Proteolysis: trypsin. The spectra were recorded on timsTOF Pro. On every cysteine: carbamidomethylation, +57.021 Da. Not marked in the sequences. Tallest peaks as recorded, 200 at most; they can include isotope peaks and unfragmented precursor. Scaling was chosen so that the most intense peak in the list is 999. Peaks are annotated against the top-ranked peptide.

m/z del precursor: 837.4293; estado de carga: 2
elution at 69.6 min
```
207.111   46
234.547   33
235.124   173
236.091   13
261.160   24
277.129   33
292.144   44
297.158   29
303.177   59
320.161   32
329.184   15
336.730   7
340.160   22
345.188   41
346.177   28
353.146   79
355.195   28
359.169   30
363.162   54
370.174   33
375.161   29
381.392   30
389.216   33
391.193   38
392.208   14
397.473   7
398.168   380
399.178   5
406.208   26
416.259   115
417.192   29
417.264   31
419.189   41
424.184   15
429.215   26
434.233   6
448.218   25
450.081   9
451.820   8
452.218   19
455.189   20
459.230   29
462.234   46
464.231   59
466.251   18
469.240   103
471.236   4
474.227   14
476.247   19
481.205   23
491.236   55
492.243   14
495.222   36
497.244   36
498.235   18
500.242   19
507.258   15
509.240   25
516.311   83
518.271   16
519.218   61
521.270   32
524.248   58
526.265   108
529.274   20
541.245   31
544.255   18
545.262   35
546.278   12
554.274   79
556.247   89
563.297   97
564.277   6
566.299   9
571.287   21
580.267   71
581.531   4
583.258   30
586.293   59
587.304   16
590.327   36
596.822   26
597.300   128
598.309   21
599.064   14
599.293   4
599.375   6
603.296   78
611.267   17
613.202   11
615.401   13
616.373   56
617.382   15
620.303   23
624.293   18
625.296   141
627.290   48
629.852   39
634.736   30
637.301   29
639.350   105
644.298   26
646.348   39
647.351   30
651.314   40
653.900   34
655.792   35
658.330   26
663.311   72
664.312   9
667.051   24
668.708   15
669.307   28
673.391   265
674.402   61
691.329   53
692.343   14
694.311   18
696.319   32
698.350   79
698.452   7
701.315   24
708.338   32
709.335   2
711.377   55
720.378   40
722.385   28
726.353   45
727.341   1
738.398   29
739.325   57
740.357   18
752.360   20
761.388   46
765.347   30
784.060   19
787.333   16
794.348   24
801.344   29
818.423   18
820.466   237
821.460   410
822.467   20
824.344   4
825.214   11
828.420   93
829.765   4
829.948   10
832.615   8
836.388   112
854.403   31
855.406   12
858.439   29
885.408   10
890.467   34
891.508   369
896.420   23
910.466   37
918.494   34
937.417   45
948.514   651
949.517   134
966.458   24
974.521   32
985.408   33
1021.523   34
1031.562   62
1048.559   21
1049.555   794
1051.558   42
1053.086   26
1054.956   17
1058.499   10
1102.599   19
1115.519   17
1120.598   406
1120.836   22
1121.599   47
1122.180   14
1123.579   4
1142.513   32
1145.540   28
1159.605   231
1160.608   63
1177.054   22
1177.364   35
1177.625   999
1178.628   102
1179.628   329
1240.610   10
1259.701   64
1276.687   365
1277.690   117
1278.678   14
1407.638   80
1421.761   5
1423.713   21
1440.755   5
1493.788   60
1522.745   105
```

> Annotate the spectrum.
207.111: a2, 303.177: y3, 320.161: int. YVG, 370.174: a3, 391.193: int. AYVG, 398.168: b3, 416.259: y4, 417.264: y4 isotope, 466.251: y10-NH3^2+, 469.240: a4, 497.244: b4, 597.300: a6, 598.309: a6 isotope, 616.373: y6, 617.382: y6 isotope, 625.296: b6, 629.852: y14-H2O^2+, 673.391: y7, 698.350: a7, 708.338: b7-H2O, 709.335: b7-H2O isotope, 711.377: y15-H2O^2+, 720.378: y15^2+, 726.353: b7, 765.347: b8-H2O, 820.466: y8, 828.420: precursor-H2O^2+, 854.403: b9, 855.406: b9 isotope, 891.508: y9, 948.514: y10, 949.517: y10 isotope, 1031.562: y11-H2O, 1049.555: y11, 1058.499: b11, 1102.599: y12-H2O, 1120.598: y12, 1121.599: y12 isotope, 1159.605: y13-H2O, 1160.608: y13-H2O isotope, 1177.625: y13, 1178.628: y13 isotope, 1240.610: b13-H2O, 1276.687: y14, 1277.690: y14 isotope, 1421.761: y15-H2O, 1493.788: y16-NH3

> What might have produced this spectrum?
1. YAYVGATGAFGTVLAGR - 0.99